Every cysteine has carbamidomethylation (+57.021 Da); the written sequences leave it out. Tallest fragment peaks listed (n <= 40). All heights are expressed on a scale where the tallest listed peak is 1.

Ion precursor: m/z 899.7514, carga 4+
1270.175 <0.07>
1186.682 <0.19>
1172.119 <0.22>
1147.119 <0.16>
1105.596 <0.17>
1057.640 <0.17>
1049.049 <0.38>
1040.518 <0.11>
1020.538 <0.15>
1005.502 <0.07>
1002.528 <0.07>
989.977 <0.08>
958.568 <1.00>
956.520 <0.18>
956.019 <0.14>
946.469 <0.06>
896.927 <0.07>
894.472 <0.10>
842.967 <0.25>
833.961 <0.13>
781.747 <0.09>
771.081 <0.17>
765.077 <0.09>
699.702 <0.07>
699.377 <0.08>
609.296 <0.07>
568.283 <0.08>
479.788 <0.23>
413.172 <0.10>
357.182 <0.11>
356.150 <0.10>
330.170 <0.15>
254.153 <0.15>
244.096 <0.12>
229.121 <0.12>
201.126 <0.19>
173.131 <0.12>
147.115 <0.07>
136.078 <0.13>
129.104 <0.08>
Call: KLVLNVGYSHPVEFTPEEGITVEVPSNTSVIIK
Posterior probability: 90%
Elemental formula: C164H263N39O51
Intensity explained: 74%
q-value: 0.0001
Annotation:
- 129.104: y1-H2O
- 136.078: imm(Y)
- 147.115: y1
- 173.131: int. TV-CO
- 201.126: int. TV
- 229.121: int. VE
- 330.170: int. TVE
- 356.150: int. PEE
- 413.172: int. PEEG
- 479.788: y9^2+
- 699.702: b19^3+
- 771.081: b21^3+
- 833.961: b15-H2O^2+
- 842.967: b15^2+
- 956.019: b17^2+
- 956.520: y18^2+
- 958.568: y9
- 1020.538: b18^2+
- 1049.049: b19^2+
- 1057.640: y10
- 1105.596: b20^2+
- 1147.119: b21-H2O^2+
- 1186.682: y11
- 1270.175: b23^2+

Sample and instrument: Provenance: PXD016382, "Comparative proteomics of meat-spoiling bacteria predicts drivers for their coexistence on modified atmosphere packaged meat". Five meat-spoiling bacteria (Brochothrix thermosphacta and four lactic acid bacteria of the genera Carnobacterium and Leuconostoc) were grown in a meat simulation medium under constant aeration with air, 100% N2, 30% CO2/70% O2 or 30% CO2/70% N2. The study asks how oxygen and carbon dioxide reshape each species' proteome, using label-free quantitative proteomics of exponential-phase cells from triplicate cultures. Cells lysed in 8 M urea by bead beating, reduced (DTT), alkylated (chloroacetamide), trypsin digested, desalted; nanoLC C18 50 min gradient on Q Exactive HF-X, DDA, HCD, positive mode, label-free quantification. The protein sample was treated with trypsin for digestion. Fragmentation: HCD; instrument: Q Exactive HF-X.